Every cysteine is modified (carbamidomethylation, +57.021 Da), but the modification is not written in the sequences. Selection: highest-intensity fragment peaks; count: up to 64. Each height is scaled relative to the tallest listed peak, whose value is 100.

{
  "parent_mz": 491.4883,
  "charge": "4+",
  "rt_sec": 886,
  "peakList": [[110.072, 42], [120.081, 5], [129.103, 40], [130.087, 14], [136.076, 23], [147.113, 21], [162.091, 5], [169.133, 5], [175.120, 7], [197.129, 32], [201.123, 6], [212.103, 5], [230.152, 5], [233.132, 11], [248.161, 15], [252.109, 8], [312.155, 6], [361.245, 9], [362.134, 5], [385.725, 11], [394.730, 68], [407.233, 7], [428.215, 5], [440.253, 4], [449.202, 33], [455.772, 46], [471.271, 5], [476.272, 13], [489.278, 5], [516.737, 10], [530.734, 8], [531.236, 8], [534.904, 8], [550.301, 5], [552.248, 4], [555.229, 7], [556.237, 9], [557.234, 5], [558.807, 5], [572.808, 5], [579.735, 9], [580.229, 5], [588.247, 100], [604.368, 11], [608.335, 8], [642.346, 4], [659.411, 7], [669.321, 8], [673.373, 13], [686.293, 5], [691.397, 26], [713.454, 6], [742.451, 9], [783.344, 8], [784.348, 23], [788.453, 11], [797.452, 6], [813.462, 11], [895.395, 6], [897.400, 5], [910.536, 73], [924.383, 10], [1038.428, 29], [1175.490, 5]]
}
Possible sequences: {"HNDRYPNYDPSKDLTK": "99%"}
Elemental formula: C85H127N25O29
Theoretical neutral mass: 1961.9232 Da
Precursor mass error: +0.5 ppm
Bond coverage: 10 of 15
Source protein: Uncharacterized protein (VC_A0966, Q9KKY4)
Protein positions: 12-27
Peak assignments: 147.113 -> y1, 248.161 -> y2, 361.245 -> y3, 476.272 -> y4, 604.368 -> y5, 691.397 -> y6, 788.453 -> y7, 394.730 -> y7^2+, 252.109 -> b2, 897.400 -> b7, 449.202 -> b7^2+, 530.734 -> b8^2+, 1175.490 -> b9, 588.247 -> b9^2+, 534.904 -> b13^3+, 129.103 -> y1-18, 130.087 -> y1-17, 230.152 -> y2-18, 385.725 -> y7-18^2+, 579.735 -> b9-17^2+, 212.103 -> internal PN, 428.215 -> internal DPSK, 642.346 -> internal PSKDLT, 110.072 -> imm H, 136.076 -> imm Y, 531.236 -> b8^2+ iso1

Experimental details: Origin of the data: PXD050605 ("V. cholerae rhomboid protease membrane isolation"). Sample from Vibrio cholerae O1 biovar El Tor str. N16961. Conditions of this sample: strain: N16961; material: membrane fraction; fraction: gel band 10. Digested with trypsin. What were the spectra measured on? Orbitrap Fusion Lumos.